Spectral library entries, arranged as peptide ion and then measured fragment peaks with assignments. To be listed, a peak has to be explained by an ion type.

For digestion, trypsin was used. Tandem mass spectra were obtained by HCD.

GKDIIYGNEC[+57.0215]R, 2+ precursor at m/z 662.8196
175.119 | 33.9 "y1"
186.124 | 45.5 "b2"
301.152 | 33.1 "b3"
335.151 | 27.6 "y2"
414.237 | 25.8 "b4"
635.265 | 40.8 "y5"
798.319 | 100.0 "y6"
911.410 | 76.6 "y7"
1024.481 | 28.9 "y8"
1139.517 | 41.8 "y9"
Est. probability: 99%

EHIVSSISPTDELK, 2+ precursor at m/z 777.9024
239.115 | 4.9 "a2"
249.098 | 57.9 "b2-H2O"
260.198 | 4.3 "y2"
267.109 | 100.0 "b2"
314.133 | 5.8 "internal PTD"
362.182 | 22.3 "b3-H2O"
380.193 | 64.2 "b3"
443.179 | 8.9 "internal PTDE"
461.250 | 4.0 "b4-H2O"
479.261 | 4.7 "b4"
548.292 | 5.7 "b5-H2O"
556.263 | 7.1 "internal PTDEL"
684.345 | 5.0 "y6-H2O"
702.364 | 31.9 "y6"
789.401 | 22.2 "y7"
989.512 | 16.4 "y9"
1076.542 | 46.0 "y10"
1175.613 | 42.2 "y11"
1288.710 | 20.7 "y12"
Est. probability: 99%

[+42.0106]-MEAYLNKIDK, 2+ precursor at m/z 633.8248
136.076 | 59.9 "Y immonium"
146.063 | 54.4 "a1"
147.113 | 41.5 "y1"
174.058 | 100.0 "b1"
262.142 | 38.4 "y2"
303.100 | 90.7 "b2"
374.137 | 61.0 "b3"
617.359 | 60.4 "y5"
730.445 | 69.9 "y6"
893.499 | 46.8 "y7"
964.546 | 34.5 "y8"
Est. probability: 99%

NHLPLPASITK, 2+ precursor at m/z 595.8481
129.102 | 37.4 "y1-H2O"
130.086 | 11.9 "y1-NH3"
147.113 | 27.1 "y1"
235.083 | 49.7 "b2-NH3"
238.118 | 6.1 "internal PAS-H2O"
248.161 | 12.3 "y2"
252.109 | 100.0 "b2"
256.130 | 5.8 "internal PAS"
347.183 | 11.1 "b3-H2O"
348.169 | 12.1 "b3-NH3"
365.193 | 35.9 "b3"
466.267 | 5.9 "internal PLPAS"
514.284 | 9.5 "b10-NH3^2"
616.368 | 38.8 "y6"
826.503 | 46.2 "y8"
939.590 | 14.2 "y9"
Est. probability: 99%